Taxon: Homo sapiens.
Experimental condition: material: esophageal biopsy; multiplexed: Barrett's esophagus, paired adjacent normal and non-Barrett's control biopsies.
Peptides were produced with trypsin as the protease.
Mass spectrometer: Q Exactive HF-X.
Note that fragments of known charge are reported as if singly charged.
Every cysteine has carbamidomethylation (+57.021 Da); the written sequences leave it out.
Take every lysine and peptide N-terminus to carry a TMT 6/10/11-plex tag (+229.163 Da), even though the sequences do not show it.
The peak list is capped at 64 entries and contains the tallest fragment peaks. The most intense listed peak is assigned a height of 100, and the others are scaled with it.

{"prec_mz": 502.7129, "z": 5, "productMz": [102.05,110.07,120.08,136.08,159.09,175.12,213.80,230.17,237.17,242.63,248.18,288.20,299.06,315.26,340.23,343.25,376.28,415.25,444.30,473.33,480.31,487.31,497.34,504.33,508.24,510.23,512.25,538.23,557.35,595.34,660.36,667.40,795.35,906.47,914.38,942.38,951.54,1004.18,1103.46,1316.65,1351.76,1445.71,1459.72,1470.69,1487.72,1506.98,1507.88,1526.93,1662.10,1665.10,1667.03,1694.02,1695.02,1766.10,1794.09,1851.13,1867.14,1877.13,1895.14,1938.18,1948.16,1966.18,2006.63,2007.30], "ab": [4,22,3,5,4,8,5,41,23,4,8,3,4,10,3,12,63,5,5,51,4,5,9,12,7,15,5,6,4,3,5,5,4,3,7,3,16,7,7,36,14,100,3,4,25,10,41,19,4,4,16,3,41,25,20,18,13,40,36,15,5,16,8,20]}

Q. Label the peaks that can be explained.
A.
* 376.28 = y1 +K
* 473.33 = y2 +P
* 237.17 = y2++
* 444.30 = b2 +TI
* 1526.93 = b9
* 1695.02 = b11 +PA
* 1794.09 = b12 +V
* 1895.14 = b13 +T
* 1966.18 = b14 +A
* 1877.13 = b13-H2O
* 1948.16 = b14-H2O
* 1667.03 = a11
* 1766.10 = a12
* 1867.14 = a13
* 1938.18 = a14
* 102.05 = imm(E)
* 230.17 = tag ion

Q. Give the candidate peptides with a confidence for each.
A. TIPITREEKPAVTAAPK, 0.98

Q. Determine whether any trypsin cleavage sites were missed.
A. The peptide has 1, after R6.